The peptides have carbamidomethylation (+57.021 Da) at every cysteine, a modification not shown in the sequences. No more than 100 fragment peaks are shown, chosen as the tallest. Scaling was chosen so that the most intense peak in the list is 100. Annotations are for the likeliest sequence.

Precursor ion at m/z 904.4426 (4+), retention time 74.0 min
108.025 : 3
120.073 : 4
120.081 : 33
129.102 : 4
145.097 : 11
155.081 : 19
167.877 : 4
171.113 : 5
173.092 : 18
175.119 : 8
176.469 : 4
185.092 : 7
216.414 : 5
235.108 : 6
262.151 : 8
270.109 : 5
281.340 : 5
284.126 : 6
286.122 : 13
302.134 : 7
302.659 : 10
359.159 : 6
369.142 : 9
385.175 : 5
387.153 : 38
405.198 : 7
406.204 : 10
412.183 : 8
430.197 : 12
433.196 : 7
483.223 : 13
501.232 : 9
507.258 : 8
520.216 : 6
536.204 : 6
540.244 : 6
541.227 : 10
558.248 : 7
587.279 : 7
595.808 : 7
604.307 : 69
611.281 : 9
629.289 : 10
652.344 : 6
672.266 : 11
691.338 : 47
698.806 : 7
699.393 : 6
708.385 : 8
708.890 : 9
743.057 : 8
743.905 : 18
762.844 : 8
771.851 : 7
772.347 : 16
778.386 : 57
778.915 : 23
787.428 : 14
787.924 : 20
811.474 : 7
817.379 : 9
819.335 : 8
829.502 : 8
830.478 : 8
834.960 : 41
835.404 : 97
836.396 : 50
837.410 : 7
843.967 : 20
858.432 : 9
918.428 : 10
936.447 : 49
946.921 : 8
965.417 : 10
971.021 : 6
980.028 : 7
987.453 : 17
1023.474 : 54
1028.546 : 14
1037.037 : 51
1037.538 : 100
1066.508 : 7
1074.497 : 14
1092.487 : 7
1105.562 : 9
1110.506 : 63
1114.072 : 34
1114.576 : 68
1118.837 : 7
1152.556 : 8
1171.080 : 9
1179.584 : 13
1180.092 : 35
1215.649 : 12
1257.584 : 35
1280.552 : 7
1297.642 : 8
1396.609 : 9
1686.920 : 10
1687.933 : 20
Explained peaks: 175.119 (y1+); 262.151 (y2+); 406.204 (y4+); 507.258 (y5+); 604.307 (y6+); 302.659 (y6++); 691.338 (y7+); 835.404 (y9+); 936.447 (y10+); 1023.474 (y11+); 1110.506 (y12+); 1257.584 (y13+); 771.851 (y16++); 173.092 (b2+); 302.134 (b3+); 359.159 (b4+); 430.197 (b5+); 501.232 (b6+); 558.248 (b7+); 629.289 (b8+); 858.432 (b10+); 708.385 (b15++); 743.905 (b16++); 787.428 (b17++); 1686.920 (b18+); 843.967 (b18++); 1037.037 (b22++); 1114.072 (b24++); 743.057 (b24+++); 1179.584 (b25++); 587.279 (y6-NH3+); 817.379 (y9-H2O+); 918.428 (y10-H2O+); 1092.487 (y12-H2O+); 762.844 (y16-H2O++); 155.081 (b2-H2O+); 284.126 (b3-H2O+); 412.183 (b5-H2O+); 483.223 (b6-H2O+); 540.244 (b7-H2O+); 611.281 (b8-H2O+); 699.393 (b15-H2O++); 778.915 (b17-NH3++); 834.960 (b18-H2O++); 971.021 (b21-NH3++); 1105.562 (b24-NH3++); 1171.080 (b25-NH3++); 145.097 (a2+); 185.092 (int. PS); 235.108 (int. FS); 270.109 (int. DPG); 286.122 (int. PGM); 387.153 (int. PSSD); 541.227 (int. PSSDPG); 120.081 (imm. F); 708.890 (b15++ iso1); 787.924 (b17++ iso1); 1037.538 (b22++ iso1); 1114.576 (b24++ iso1)
Top hit: TAEGAAGATKPPHLLASLPSSDPGMFSSTGSSPTGSSR
Est. probability: 99%
Alternatives: none close
Mods: none | Molecular formula: C152H244N44O56S | Explained intensity: 73% | Observed mass: 3613.741 Da | Residues whose order the peaks leave open: T1-A2, T9-K10, P11-L15, P19-D22, P23-G24, G30-S31, G35-S36

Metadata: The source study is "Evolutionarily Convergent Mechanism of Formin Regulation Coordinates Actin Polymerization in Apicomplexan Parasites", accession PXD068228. Species sampled: Toxoplasma gondii ME49. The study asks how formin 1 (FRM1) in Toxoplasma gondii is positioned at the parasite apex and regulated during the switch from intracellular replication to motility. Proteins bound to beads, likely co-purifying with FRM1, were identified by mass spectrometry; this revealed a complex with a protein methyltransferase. Sample details: strain: ME49; extract: in-gel tryptic digest. The proteins had been digested by trypsin. Analysis was carried out on Orbitrap Eclipse.